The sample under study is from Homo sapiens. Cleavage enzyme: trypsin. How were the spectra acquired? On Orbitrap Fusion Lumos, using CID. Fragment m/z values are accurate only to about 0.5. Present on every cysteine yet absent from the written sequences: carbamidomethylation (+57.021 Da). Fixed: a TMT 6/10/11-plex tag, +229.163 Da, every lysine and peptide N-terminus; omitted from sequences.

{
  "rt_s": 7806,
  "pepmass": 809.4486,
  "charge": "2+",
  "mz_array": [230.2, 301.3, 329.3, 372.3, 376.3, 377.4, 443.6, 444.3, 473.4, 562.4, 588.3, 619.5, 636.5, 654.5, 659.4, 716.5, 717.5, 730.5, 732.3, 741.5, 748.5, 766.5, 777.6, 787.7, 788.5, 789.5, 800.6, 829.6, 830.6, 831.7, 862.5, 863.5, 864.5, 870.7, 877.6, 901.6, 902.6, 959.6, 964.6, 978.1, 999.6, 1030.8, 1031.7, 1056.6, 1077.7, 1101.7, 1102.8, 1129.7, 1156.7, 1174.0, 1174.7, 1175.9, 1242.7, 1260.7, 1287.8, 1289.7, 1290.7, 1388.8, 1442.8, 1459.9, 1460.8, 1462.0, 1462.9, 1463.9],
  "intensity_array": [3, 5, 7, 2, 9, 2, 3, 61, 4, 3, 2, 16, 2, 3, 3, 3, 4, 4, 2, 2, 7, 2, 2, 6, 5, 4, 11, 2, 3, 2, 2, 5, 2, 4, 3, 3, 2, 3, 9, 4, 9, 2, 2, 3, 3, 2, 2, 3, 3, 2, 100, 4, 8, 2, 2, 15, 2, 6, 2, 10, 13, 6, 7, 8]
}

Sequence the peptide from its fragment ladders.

The 2+ precursor at m/z 809.4486 corresponds to a neutral mass of 1616.883 Da.

y ions read from the C-terminal end; the starting point is water plus a proton (19.018):
y1 376.3: +357.3 = K(+229.16)
y2 562.4: +186.1 = W
y3 619.5: +57.1 = G
y4 748.5: +129.0 = E
y5 877.6: +129.1 = E
y6 964.6: +87.0 = S
y7 1077.7: +113.1 = L/I
y8 1174.7: +97.0 = P
y9 1289.7: +115.0 = D
Going from the last y ion to the whole peptide (MH+): 328.2 = V with the terminal +229.16

b ions in order from the N-terminus, measured from a proton (1.007):
b1 329.3: +328.3 = V with the terminal +229.16
b2 444.3: +115.0 = D
b4 654.5: +210.2 = a gap that fits L/I + P (order open)
b5 741.5: +87.0 = S
b6 870.7: +129.2 = E
b7 999.6: +128.9 = E
b8 1056.6: +57.0 = G
b9 1242.7: +186.1 = W
Step from the final b ion to the whole peptide (MH+ - H2O): 357.2 = K(+229.16)

This spectrum was matched to VDPLSEEGWK, which has a computed mass of 1616.882 Da. The mass differences alone cannot distinguish L from I.

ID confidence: 0.99
Marked peaks: 376.3: y_1, 562.4: y_2, 619.5: y_3, 748.5: y_4, 877.6: y_5, 964.6: y_6, 1077.7: y_7, 1174.7: y_8, 1289.7: y_9, 329.3: b_1, 444.3: b_2, 654.5: b_4, 741.5: b_5, 870.7: b_6, 999.6: b_7, 1056.6: b_8, 1242.7: b_9, 730.5: y_4-H2O, 1156.7: y_8-H2O, 636.5: b_4-H2O, 301.3: a_1, 800.6: p-H2O++, 377.4: y_1 isotope, 1175.9: y_8 isotope, 1290.7: y_9 isotope